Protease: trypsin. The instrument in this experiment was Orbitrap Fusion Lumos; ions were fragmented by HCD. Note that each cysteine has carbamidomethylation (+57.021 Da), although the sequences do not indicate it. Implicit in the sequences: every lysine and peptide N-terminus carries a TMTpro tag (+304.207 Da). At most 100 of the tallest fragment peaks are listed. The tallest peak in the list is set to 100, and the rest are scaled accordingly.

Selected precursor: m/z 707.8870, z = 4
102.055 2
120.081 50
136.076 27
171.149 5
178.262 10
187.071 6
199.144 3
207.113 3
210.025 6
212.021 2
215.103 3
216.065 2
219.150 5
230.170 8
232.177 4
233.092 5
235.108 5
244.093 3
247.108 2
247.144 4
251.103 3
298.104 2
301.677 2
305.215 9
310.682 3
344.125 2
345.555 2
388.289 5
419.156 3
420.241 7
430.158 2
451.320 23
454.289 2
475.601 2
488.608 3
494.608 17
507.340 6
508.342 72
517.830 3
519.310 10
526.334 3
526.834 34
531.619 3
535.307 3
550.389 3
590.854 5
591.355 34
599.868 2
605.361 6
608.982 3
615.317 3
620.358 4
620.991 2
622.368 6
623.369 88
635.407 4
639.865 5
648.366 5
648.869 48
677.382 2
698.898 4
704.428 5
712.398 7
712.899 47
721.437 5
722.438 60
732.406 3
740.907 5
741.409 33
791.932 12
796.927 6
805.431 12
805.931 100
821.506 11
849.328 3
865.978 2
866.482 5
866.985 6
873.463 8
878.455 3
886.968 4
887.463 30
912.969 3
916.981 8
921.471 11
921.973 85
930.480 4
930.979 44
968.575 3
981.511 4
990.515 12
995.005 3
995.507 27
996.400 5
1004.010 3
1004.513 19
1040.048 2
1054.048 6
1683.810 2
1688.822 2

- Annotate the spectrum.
  y1 +K: 451.320
y2 +G: 508.342
y3 +D: 623.369
y4 +V: 722.438
y5 +V: 821.506
y6 +F: 968.575
b1 +D: 420.241
b2 +V: 519.310
b3 +T: 620.358
b4++ +K: 526.834
b5++ +E: 591.355
b6++ +D: 648.869
b7++ +Q: 712.899
b8++ +G: 741.409
b9++ +E: 805.931
b10++ +Y: 887.463
b11++ +S: 930.979
b12++ +F: 1004.513
b13++ +V: 1054.048
y3-H2O: 605.361
y4-H2O: 704.428
b4-H2O++: 517.830
b6-H2O++: 639.865
b8-H2O++: 732.406
b9-H2O++: 796.927
b10-H2O++: 878.455
b11-H2O++: 921.973
b12-H2O++: 995.507
int VV-CO: 171.149
int GE: 187.071
int VV: 199.144
int SF-CO: 207.113
int VD: 215.103
int FV-CO: 219.150
int YS-H2O: 233.092
int SF: 235.108
int DQ: 244.093
int FV: 247.144
int YS: 251.103
int EDQG: 430.158
int KED: 677.382
immonium E: 102.055
immonium F: 120.081
immonium Y: 136.076
cleaved tag: 305.215

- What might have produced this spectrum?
  DVTKEDQGEYSFVVDGK
Match probability: 99%
Could also be: none in contention

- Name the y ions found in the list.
  y1, y2, y3, y4, y5 and y6.

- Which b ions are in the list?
  b1, b2, b3, b4, b5, b6, b7, b8, b9, b10, b11, b12 and b13.

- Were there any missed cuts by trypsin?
  Cleavage was missed after K4, for a total of 1.

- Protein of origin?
  Titin (Ttn, A2ASS6), residues 2333 to 2349.